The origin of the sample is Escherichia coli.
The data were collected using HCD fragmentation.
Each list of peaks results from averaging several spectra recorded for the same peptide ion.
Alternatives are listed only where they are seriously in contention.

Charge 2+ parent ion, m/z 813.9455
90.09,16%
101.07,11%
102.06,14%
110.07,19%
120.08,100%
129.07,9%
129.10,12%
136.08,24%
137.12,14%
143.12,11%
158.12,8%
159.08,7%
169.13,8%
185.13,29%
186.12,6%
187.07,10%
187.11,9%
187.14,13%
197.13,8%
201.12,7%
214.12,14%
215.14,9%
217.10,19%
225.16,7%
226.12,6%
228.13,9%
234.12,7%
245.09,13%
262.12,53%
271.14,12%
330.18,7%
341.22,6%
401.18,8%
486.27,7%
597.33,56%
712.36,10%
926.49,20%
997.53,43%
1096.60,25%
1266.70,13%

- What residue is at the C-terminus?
  Arginine [R].

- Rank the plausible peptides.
  FNVGLVAITDVQNAR(+10.01) - 99%

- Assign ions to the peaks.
  185.13 y1 +R(+10.01); 597.33 y5; 712.36 y6 +D; 926.49 y8 +IT; 997.53 y9 +A; 1096.60 y10 +V; 1266.70 y12 +GL; 262.12 b2 +FN; 245.09 b2-NH3; 401.18 b4-NH3; 234.12 a2; 186.12 internal-NV-CO; 187.14 internal-IT-CO; 197.13 internal-IT-H2O; 214.12 internal-NV; 215.14 internal-IT; 228.13 internal-VQ; 271.14 internal-NVG; 341.22 internal-GLVA; 101.07 immonium Q; 120.08 immonium F